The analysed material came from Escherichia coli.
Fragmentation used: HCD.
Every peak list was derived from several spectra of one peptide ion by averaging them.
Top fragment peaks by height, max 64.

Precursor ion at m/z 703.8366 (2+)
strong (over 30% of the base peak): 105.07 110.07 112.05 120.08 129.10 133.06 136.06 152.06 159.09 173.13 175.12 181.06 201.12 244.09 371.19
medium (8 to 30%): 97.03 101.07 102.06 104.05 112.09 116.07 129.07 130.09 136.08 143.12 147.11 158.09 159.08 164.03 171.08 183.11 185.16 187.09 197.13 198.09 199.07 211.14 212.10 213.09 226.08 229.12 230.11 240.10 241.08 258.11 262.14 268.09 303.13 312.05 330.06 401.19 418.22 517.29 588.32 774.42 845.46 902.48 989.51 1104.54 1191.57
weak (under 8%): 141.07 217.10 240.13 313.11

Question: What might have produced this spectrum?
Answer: SQSDSGASVAVGWR, very strong

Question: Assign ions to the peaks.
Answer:
- imm Q, 101.07
- imm R-NH3, 112.09
- y1-NH3, 158.09
- imm W, 159.09
- y1, 175.12
- b2-H2O, 198.09
- b2-NH3, 199.07
- b3, 303.13
- y3-NH3, 401.19
- y3, 418.22
- y4, 517.29
- y5, 588.32
- y7, 774.42
- y8, 845.46
- y9, 902.48
- y10, 989.51
- y11, 1104.54
- y12, 1191.57

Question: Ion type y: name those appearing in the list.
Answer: y1, y3, y4, y5, y7, y8, y9, y10, y11 and y12.

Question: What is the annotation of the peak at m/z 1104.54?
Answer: m/z 1104.54 is assigned as y11, that is, the last 11 residues (DSGASVAVGWR), charge 1+.

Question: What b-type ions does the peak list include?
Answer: b3.

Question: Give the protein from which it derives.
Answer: Cellulose synthase operon protein C (bcsC, P37650), residues 861 to 874.